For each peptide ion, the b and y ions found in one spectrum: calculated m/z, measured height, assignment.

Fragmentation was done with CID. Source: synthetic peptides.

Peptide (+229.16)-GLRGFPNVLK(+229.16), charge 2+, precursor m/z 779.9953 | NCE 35
287.19=6 <b1>
376.28=100 <y1>
400.28=12 <b2>
429.26=2 <b6 2+>
473.80=7 <y6 2+>
486.28=10 <b7 2+>
489.36=56 <y2>
502.31=4 <y7 2+>
535.82=19 <b8 2+>
556.38=37 <b3>
580.36=4 <y8 2+>
588.43=20 <y3>
592.36=14 <b9 2+>
613.40=11 <b4>
636.90=8 <y9 2+>
702.47=37 <y4>
760.47=30 <b5>
799.52=87 <y5>
857.52=4 <b6>
946.59=16 <y6>
971.56=21 <b7>
1003.61=80 <y7>
1070.63=37 <b8>
1159.71=4 <y8>
1183.71=84 <b9>
1272.80=2 <y9>

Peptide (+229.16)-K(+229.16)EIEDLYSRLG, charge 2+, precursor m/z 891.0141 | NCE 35
345.22=3 <y3>
412.22=19 <y7 2+>
432.26=3 <y4>
533.28=1 <y9 2+>
537.32=15 <b5 2+>
587.43=13 <b1>
593.86=13 <b6 2+>
595.32=15 <y5>
597.80=46 <y10 2+>
675.39=11 <b7 2+>
708.40=100 <y6>
716.47=23 <b2>
718.91=9 <b8 2+>
796.96=39 <b9 2+>
823.43=25 <y7>
829.55=9 <b3>
853.50=80 <b10 2+>
952.47=5 <y8>
958.60=17 <b4>
1065.56=10 <y9>
1073.62=87 <b5>
1186.71=8 <b6>
1194.60=7 <y10>
1349.77=4 <b7>
1436.80=2 <b8>

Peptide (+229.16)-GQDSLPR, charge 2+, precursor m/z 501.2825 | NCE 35
175.12=4 <y1>
272.17=4 <y2>
287.19=2 <b1>
385.26=2 <y3>
415.25=6 <b2>
472.29=100 <y4>
530.28=97 <b3>
587.31=2 <y5>
617.31=7 <b4>
730.39=28 <b5>
827.45=4 <b6>